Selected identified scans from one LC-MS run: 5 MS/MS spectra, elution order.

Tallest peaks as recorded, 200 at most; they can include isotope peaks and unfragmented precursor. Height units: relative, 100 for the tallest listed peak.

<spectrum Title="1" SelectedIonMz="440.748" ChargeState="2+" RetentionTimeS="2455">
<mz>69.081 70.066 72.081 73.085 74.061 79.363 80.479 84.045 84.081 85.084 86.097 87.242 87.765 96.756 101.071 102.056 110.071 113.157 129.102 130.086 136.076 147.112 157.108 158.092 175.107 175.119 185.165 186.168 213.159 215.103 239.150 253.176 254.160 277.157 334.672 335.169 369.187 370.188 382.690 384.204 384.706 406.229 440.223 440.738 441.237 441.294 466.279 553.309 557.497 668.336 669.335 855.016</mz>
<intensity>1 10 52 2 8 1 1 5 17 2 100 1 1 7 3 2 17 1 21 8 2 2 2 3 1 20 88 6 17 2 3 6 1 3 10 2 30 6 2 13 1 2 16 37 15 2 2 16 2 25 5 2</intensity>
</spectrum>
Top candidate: LVDSYKR (high, 95%)
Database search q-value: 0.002 | Protein match: SH3 domain-containing protein (TRIADDRAFT_59818, B3S6I6) | Location: 1071-1077 | Residues the ladder does not order: Y5-K6
Fragment ions:
imm(V) 72.081
imm(V) isotope 73.085
imm(K-17) 84.081
imm(K-17) isotope 85.084
imm(L/I) 86.097
imm(Y) 136.076
y1-18 157.108
y1-17 158.092
y1 175.119
a2 185.165
a2 isotope 186.168
b2 213.159
int VD 215.103
y4^2+ 277.157
y5^2+ 334.672
y6^2+ 384.204
y6^2+ isotope 384.706
y3 466.279
y4 553.309
y5 668.336
y5 isotope 669.335

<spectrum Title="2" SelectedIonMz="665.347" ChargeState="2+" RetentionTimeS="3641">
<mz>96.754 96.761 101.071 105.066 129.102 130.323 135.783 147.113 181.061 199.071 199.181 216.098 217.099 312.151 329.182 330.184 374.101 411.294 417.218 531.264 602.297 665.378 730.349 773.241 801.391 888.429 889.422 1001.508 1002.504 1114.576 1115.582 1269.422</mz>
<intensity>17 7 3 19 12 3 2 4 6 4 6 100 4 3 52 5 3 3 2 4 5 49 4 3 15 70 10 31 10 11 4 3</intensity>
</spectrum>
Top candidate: SQLISAQANNQR (very high, 99%)
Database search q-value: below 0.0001 | Protein match: BZIP domain-containing protein (TRIADDRAFT_54834, B3RT45) | Location: 318-329 | Residues the ladder does not order: S1-Q2, N10-R12
Fragment ions:
imm(Q) 101.071
b2-17 199.071
b2 216.098
b2 isotope 217.099
b3-17 312.151
b3 329.182
b3 isotope 330.184
y3 417.218
y4 531.264
y5 602.297
y6 730.349
y7 801.391
y8 888.429
y9 1001.508
y9 isotope 1002.504
y10 1114.576
y10 isotope 1115.582

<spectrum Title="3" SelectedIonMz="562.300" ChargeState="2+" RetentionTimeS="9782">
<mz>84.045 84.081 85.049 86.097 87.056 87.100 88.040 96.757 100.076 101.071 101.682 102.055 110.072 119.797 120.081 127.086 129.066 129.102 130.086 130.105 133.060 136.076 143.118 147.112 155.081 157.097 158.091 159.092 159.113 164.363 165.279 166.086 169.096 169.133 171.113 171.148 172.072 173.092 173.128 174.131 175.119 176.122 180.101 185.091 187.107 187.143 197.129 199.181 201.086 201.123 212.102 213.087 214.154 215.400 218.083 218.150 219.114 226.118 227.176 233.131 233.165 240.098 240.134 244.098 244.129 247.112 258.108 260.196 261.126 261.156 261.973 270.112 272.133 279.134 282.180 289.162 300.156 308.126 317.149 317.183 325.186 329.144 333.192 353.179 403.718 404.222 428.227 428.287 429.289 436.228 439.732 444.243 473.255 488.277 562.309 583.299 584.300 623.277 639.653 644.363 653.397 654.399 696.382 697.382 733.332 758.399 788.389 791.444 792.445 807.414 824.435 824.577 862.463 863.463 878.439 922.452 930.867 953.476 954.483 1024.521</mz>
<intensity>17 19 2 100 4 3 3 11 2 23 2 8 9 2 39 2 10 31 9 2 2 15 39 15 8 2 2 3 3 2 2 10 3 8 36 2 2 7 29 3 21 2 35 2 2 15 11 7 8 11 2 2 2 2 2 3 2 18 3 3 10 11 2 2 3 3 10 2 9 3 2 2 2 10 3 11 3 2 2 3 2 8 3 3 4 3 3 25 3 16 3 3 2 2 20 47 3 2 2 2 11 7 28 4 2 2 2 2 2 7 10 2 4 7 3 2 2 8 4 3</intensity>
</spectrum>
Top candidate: VAEQIFFNR (very high, 99%)
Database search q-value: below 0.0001 | Protein match: AAA+ ATPase domain-containing protein (TRIADDRAFT_30182, B3S6M8) | Location: 626-634 | Residues the ladder does not order: none
Fragment ions:
imm(E-18) 84.045
imm(E-18) isotope 85.049
imm(L/I) 86.097
imm(N) 87.056
imm(L/I) isotope 87.100
imm(Q) 101.071
imm(E) 102.055
imm(F) 120.081
a2 143.118
y1-17 158.091
b2 171.113
y1 175.119
y1 isotope 176.122
y2-17 272.133
y2 289.162
b3 300.156
int AEQ 329.144
y3 436.228
y4 583.299
y4 isotope 584.300
y5 696.382
y5 isotope 697.382
y6-17 807.414
y6 824.435
y7 953.476
y7 isotope 954.483
y8 1024.521

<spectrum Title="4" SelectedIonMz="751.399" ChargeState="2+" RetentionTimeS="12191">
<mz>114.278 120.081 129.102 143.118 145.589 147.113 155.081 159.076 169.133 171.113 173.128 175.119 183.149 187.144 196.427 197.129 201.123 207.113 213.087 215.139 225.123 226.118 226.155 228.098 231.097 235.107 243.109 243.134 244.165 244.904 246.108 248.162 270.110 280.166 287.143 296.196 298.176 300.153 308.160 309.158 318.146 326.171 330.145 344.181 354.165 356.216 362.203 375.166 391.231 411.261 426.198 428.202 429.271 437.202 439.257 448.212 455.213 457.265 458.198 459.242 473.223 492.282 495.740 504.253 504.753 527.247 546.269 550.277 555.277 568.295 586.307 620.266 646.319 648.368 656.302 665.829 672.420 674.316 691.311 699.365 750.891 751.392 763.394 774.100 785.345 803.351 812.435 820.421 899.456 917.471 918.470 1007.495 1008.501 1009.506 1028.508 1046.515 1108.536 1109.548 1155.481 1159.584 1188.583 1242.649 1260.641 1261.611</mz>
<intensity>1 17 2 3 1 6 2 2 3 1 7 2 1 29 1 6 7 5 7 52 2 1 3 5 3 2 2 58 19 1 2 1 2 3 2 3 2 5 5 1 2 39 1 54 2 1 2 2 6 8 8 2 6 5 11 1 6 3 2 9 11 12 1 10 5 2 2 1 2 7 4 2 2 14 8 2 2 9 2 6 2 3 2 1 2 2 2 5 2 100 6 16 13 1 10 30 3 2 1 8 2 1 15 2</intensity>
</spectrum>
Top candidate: VTIFNDLPEQTPK (high, 90%)
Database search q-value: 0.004 | Protein match: RRM domain-containing protein (TRIADDRAFT_53717, B3RPZ0) | Location: 222-234 | Residues the ladder does not order: V1-T2, F4-L7, P8-T11
Fragment ions:
imm(F) 120.081
y1-18 129.102
y1 147.113
a2 173.128
b2 201.123
y2-18 226.155
y2 244.165
b3-18 296.196
y6 699.365
precursor^2+ 751.392
y10 1188.583
Likely interfering peptide: IETIEPGDGVTFPK (2+), giving b2 243.134, b3 344.181, y3 391.231, b4 457.265, y4 492.282, b5 586.307, y6 648.368, y7 763.394, y8 820.421, y9 917.471, y10 1046.515, y12 1260.641

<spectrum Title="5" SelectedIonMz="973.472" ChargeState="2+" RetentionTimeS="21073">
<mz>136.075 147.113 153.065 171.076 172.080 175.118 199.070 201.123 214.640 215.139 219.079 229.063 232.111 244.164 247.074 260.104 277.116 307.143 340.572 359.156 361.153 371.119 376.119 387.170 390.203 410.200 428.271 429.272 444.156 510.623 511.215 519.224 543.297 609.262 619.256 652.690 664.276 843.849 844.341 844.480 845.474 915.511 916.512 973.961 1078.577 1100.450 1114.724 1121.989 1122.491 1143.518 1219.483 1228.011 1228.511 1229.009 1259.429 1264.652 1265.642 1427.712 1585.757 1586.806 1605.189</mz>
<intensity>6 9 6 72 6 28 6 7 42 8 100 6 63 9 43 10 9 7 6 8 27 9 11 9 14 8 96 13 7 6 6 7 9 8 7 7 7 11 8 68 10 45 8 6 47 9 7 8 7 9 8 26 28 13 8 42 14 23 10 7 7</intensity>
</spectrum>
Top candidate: C(+57.02)VTGTYWYAPSLSELAK (very high, 99%)
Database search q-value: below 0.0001 | Protein match: Dyp-type peroxidase (TRIADDRAFT_20245, B3RLX2) | Location: 280-296 | Residues the ladder does not order: C1-V2, G4-T5, P10-A16
Fragment ions:
imm(Y) 136.075
y1 147.113
y2-17 201.123
a2 232.111
b2 260.104
b3 361.153
b5 519.224
b6-18 664.276
y8 844.480
y9 915.511
y9 isotope 916.512
y10 1078.577
y11 1264.652
y12 1427.712

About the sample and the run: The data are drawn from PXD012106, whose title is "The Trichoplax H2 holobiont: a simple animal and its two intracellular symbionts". Source species: Trichoplax sp. H2. Sample conditions: material: whole animals. Digestion: trypsin. Instrument and fragmentation method: Q Exactive, HCD.